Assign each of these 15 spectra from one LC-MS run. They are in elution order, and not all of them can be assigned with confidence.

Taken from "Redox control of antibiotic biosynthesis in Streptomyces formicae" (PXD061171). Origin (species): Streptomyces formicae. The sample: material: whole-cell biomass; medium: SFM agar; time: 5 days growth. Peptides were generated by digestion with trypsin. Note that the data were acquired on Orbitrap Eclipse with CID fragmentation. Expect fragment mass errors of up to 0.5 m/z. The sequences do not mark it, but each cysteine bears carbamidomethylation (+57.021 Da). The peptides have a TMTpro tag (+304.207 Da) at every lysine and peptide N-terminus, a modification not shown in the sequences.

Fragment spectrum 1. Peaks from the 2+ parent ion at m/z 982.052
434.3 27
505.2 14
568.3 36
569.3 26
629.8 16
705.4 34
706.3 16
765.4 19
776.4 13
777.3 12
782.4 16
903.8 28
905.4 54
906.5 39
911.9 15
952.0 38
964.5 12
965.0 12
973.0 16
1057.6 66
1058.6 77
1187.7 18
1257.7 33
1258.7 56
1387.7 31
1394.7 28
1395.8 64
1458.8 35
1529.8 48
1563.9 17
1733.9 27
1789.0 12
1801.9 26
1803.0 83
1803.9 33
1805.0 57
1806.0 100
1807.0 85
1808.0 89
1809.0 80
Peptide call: EAAEAEGKPAPQ(+0.98)R
Assignment confidence: 0.85
Other candidates: none in contention
Source protein: Transcription termination/antitermination protein NusG (nusG, A0A291QE65); Organism: Streptomyces formicae; Residues whose order the peaks leave open: G7-K8, P9-A10, P11-Q12
Peak annotations: {"569.3": "y5", "1058.6": "y7", "1187.7": "y8", "1258.7": "y9", "629.8": "y9^2", "1387.7": "y10", "1458.8": "y11", "1529.8": "y12", "765.4": "y12^2", "434.3": "b1", "505.2": "b2", "705.4": "b4", "776.4": "b5", "905.4": "b6", "1394.7": "b8", "782.4": "b10^2", "1789.0": "b12", "973.0": "parent-H2O^2", "706.3": "b4 isotope", "906.5": "b6 isotope"}

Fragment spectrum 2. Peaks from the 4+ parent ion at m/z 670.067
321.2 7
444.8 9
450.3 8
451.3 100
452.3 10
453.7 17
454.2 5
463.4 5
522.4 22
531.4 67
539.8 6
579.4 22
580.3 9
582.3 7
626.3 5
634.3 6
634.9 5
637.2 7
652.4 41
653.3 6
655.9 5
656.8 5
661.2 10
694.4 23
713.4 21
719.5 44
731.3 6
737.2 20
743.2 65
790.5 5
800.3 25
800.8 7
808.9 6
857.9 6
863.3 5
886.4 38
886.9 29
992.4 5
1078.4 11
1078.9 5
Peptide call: SAPDDDRPGDGPDN(+0.98)GPDDGAK
Assignment confidence: 0.90
Other candidates: none in contention
Source protein: Zn-dependent protease with chaperone function (KY5_2704, A0A291Q7X8); Organism: Streptomyces formicae; Residues whose order the peaks leave open: S1-A2, P3-D5, D6-R7, P8-P12, P16-D17
Peak annotations: {"451.3": "y1", "522.4": "y2", "579.4": "y3", "694.4": "y4", "539.8": "y8^2", "808.9": "y14^2", "463.4": "b2", "790.5": "b5", "531.4": "b7^2", "743.2": "b12^2", "857.9": "b14^2", "886.4": "b15^2", "992.4": "b17^2", "1078.4": "b19^2", "656.8": "b10-H2O^2", "452.3": "y1 isotope", "580.3": "y3 isotope"}

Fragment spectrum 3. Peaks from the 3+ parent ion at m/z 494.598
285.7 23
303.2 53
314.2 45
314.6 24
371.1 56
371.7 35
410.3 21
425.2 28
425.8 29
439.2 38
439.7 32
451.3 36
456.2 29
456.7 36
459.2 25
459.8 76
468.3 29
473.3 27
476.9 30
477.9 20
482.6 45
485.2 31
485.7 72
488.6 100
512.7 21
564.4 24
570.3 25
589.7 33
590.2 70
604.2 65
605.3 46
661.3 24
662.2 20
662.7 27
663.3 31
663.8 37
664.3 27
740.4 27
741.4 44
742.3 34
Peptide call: GAHGLHWDGAR as its M+1 isotope
Assignment confidence: 0.95
Other candidates: none in contention
Source protein: Secreted protein (KY5_3374c, A0A291Q9U0); Organism: Streptomyces formicae; Residues whose order the peaks leave open: G1-H3, W7-D8, G9-R11
Peak annotations: {"303.2": "y3", "604.2": "y5", "741.4": "y6", "371.7": "y6^2", "456.2": "y8^2", "570.3": "b3", "314.2": "b4^2", "740.4": "b5", "439.2": "b6^2", "590.2": "b8^2", "285.7": "b3^2 or y7^3", "488.6": "parent-H2O^3"}

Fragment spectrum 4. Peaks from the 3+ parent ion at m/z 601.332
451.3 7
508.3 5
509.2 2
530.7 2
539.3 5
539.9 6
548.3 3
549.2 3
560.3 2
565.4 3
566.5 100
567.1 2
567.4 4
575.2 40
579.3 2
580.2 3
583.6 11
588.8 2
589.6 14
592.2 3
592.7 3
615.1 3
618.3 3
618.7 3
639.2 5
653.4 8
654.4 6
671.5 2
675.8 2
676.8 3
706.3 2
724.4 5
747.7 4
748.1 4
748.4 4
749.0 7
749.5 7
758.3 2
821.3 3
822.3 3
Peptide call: ICAATQQASDK as its M+1 isotope
Assignment confidence: 0.99
Other candidates: none in contention
Source protein: Pyrrolo-quinoline quinone repeat domain-containing protein (KY5_3346c, A0A291QA89); Organism: Streptomyces formicae; Residues whose order the peaks leave open: I1-Q7
Peak annotations: {"451.3": "y1", "566.5": "y2", "653.4": "y3", "724.4": "y4", "575.2": "b8^2"}

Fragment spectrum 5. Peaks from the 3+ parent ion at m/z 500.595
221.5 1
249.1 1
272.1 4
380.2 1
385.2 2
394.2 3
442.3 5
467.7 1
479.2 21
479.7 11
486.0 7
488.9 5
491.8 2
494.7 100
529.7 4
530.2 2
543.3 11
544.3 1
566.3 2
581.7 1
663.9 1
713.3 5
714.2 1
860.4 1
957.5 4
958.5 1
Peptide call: HTPFFNNYR
Assignment confidence: 0.99
Other candidates: none in contention
Source protein: Elongation factor Tu (tuf, A0A291QDM5); Organism: Streptomyces formicae; Residues whose order the peaks leave open: N6-R9
Peak annotations: {"566.3": "y4", "713.3": "y5", "860.4": "y6", "957.5": "y7", "479.2": "y7^2", "529.7": "y8^2", "442.3": "b1", "543.3": "b2", "272.1": "b2^2", "394.2": "b4^2", "494.7": "parent-H2O^3", "544.3": "b2 isotope", "714.2": "y5 isotope", "958.5": "y7 isotope"}

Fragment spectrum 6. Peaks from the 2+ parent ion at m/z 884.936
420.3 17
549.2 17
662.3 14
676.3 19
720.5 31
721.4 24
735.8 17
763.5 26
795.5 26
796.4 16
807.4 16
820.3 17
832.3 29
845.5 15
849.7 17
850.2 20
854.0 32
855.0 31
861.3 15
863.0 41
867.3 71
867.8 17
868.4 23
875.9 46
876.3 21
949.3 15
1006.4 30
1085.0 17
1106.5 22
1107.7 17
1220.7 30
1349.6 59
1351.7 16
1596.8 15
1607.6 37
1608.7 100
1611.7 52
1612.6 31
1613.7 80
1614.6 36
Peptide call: DELTGETYHWGR as its M+1 isotope
Assignment confidence: 0.75
Other candidates: none in contention
Peak annotations: {"1106.5": "y9", "420.3": "b1", "549.2": "b2", "662.3": "b3", "763.5": "b4", "820.3": "b5", "949.3": "b6", "876.3": "parent-NH3^2", "1107.7": "y9 isotope"}

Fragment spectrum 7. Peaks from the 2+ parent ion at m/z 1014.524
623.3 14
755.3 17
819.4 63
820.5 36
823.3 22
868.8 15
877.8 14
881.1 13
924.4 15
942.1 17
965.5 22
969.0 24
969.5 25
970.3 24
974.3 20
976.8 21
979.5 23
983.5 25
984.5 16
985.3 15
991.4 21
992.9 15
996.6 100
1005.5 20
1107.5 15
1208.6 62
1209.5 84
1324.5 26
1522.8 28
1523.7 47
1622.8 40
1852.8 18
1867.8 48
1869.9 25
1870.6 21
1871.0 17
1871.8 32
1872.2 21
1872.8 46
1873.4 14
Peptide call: TVAQDAESVSLSCSLR as its M+1 isotope
Assignment confidence: 0.45
Other candidates: none in contention
Peak annotations: {"1208.6": "y11", "1522.8": "y14", "819.4": "b5", "1852.8": "b15", "991.4": "a7 or y9-NH3", "820.5": "b5 isotope"}

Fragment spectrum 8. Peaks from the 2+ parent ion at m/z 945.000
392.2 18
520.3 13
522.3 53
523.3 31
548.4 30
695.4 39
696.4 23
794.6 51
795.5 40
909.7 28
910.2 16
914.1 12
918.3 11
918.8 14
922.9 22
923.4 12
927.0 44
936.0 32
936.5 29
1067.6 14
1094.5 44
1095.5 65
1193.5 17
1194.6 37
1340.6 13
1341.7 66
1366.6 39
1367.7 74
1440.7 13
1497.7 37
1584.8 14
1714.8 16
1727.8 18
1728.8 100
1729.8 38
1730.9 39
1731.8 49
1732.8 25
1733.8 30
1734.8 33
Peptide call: SGVFVGTNGQDYLAR as its M+1 isotope
Assignment confidence: 0.55
Other candidates: SGVFVGTN(+0.98)GQDYLAR, 0.30
Source protein: Malonyl CoA-acyl carrier protein transacylase (KY5_7337, A0A291QLM9); Organism: Streptomyces formicae
Peak annotations for the first candidate: {"522.3": "y4", "936.5": "y8", "1094.5": "y10", "1193.5": "y11", "1340.6": "y12", "392.2": "b1", "548.4": "b3", "695.4": "b4", "794.6": "b5", "1366.6": "b11", "520.3": "a3", "696.4": "b4 isotope"}

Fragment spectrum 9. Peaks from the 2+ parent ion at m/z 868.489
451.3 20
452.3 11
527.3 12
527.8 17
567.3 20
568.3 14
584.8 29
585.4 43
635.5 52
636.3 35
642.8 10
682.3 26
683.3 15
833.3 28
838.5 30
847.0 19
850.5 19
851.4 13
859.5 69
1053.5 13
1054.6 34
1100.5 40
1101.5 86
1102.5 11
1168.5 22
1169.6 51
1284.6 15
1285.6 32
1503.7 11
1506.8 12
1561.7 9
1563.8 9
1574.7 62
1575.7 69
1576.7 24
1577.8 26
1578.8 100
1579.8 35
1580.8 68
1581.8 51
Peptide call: FDDRFDLAK as its M+1 isotope
Assignment confidence: 0.99
Other candidates: none in contention
Source protein: Phosphatase (KY5_4167, A0A291QCK8); Organism: Streptomyces formicae; Residues whose order the peaks leave open: F5-D6, L7-A8
Peak annotations: {"451.3": "y1", "635.5": "y3", "1053.5": "y6", "527.3": "y6^2", "1168.5": "y7", "584.8": "y7^2", "452.3": "b1", "567.3": "b2", "682.3": "b3", "838.5": "b4", "1100.5": "b6", "1284.6": "b8", "642.8": "b8^2 or y8^2", "683.3": "b3 isotope"}

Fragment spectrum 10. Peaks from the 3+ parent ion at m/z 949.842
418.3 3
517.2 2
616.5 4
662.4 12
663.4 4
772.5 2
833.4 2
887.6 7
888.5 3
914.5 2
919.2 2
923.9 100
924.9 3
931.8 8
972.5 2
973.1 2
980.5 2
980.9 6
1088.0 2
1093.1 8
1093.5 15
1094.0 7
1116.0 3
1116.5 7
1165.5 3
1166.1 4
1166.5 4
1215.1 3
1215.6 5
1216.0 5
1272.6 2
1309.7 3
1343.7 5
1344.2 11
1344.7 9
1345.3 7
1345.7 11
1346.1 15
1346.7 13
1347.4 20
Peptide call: LVVGVDQNSYQWGYRDPNK as its M+1 isotope
Assignment confidence: 0.85
Other candidates: none in contention
Source protein: Sugar-binding protein (KY5_2806, A0A291Q8S0); Organism: Streptomyces formicae; Residues whose order the peaks leave open: G4-V5, Q7-D16, P17-K19
Peak annotations: {"662.4": "y3", "980.5": "y13^2", "1116.0": "y16^2", "1165.5": "y17^2", "1215.1": "y18^2", "418.3": "b1", "517.2": "b2", "616.5": "b3", "772.5": "b5", "887.6": "b6", "1093.5": "b16^2", "663.4": "y3 isotope", "888.5": "b6 isotope"}

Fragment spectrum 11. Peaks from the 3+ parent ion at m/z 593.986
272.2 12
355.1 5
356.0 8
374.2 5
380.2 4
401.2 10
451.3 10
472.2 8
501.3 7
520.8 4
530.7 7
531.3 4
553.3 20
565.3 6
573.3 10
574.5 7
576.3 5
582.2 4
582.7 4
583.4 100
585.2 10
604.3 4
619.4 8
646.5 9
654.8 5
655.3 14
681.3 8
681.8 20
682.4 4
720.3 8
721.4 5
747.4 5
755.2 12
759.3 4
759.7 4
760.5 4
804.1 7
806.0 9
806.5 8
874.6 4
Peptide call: VELLDGEFTAEPR
Assignment confidence: 0.90
Other candidates: none in contention
Source protein: histidine kinase (KY5_0643c, A0A291Q1P7); Organism: Streptomyces formicae; Residues whose order the peaks leave open: V1-L4, G6-E7, P12-R13
Peak annotations: {"272.2": "y2", "401.2": "y3", "472.2": "y4", "573.3": "y5", "720.3": "y6", "759.3": "b4", "874.6": "b5", "530.7": "b7^2", "604.3": "b8^2", "655.3": "b9^2", "755.2": "b11^2", "681.3": "b10-H2O^2", "646.5": "b3 or b9-NH3^2"}

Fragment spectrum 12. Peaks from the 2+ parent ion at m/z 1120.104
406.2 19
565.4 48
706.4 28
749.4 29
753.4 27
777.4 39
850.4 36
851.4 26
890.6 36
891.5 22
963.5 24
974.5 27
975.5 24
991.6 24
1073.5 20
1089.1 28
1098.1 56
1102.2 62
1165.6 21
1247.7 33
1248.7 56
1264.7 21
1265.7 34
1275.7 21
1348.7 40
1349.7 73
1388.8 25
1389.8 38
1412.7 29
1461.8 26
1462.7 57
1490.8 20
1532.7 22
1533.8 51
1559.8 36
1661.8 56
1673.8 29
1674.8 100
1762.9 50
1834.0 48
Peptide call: TATGAALTGN(+0.98)LLTWTGTER
Assignment confidence: 0.65
Other candidates: TATGAALTGNLLTWTGTER as its M+1 isotope, 0.20
Source protein: Peptidoglycan binding domain 1 (KY5_7458, A0A291QLT2); Organism: Streptomyces formicae
Peak annotations for the first candidate: {"749.4": "y6", "850.4": "y7", "963.5": "y8", "1248.7": "y11", "1349.7": "y12", "1462.7": "y13", "1533.8": "y14", "1661.8": "y16", "1762.9": "y17", "1834.0": "y18", "406.2": "b1", "706.4": "b5", "777.4": "b6", "890.6": "b7", "991.6": "b8", "1389.8": "b12", "1490.8": "b13", "891.5": "b7 isotope"}

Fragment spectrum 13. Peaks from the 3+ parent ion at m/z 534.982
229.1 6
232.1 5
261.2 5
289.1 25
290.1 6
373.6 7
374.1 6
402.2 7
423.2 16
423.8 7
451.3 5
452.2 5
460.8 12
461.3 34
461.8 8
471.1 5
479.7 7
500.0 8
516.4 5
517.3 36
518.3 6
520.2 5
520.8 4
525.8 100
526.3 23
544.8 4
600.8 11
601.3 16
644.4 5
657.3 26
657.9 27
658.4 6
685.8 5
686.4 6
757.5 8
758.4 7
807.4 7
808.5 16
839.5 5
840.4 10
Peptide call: QAGNAVLELLGGR as its M+1 isotope
Assignment confidence: 0.90
Other candidates: none in contention
Source protein: Cytochrome-C3 hydrogenase alpha chain (KY5_7225, A0A291QLA7); Organism: Streptomyces formicae; Residues whose order the peaks leave open: Q1-V6, E8-L9, G12-R13
Peak annotations: {"232.1": "y2", "289.1": "y3", "402.2": "y4", "644.4": "y6", "757.5": "y7", "423.2": "b6^2", "479.7": "b7^2", "601.3": "b9^2", "657.9": "b10^2"}

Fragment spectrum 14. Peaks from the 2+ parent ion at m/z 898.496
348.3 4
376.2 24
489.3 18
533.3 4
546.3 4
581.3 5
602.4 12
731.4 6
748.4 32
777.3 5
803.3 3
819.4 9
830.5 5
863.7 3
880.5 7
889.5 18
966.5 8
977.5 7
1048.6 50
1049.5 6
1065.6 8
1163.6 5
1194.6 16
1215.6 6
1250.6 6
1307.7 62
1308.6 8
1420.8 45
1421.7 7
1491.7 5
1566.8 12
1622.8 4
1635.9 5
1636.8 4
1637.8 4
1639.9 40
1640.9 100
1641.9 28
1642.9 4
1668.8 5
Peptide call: AIGSDAFVELLGSGR
Assignment confidence: 0.99
Other candidates: none in contention
Source protein: Polyketide beta-ketoacyl synthase (KY5_6669c, A0A291QJI6); Organism: Streptomyces formicae; Residues whose order the peaks leave open: A1-I2, L10-R15
Peak annotations: {"602.4": "y6", "731.4": "y7", "830.5": "y8", "977.5": "y9", "1048.6": "y10", "1163.6": "y11", "1250.6": "y12", "1307.7": "y13", "546.3": "b3", "748.4": "b5", "819.4": "b6", "966.5": "b7", "1065.6": "b8", "1194.6": "b9", "348.3": "a1", "376.2": "y4 or b1", "489.3": "b2 or y5", "1420.8": "y14 or b11", "889.5": "parent-H2O^2", "1049.5": "y10 isotope", "1308.6": "y13 isotope"}

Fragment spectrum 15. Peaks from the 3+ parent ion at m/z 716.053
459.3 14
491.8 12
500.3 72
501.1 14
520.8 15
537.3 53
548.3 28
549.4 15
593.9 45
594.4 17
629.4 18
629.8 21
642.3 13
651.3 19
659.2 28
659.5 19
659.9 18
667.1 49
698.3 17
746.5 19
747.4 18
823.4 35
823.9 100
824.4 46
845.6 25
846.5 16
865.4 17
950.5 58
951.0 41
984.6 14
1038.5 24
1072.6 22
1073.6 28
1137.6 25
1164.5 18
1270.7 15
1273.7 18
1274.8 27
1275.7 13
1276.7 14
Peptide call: SVAALVHGFASWDPEVR as its M+1 isotope
Assignment confidence: 0.65
Other candidates: none in contention
Peak annotations: {"500.3": "y4", "651.3": "y11^2", "746.5": "b5", "845.6": "b6", "491.8": "b7^2", "520.8": "b8^2", "593.9": "b9^2", "629.8": "b10^2", "823.9": "b13^2", "501.1": "y4 isotope", "846.5": "b6 isotope"}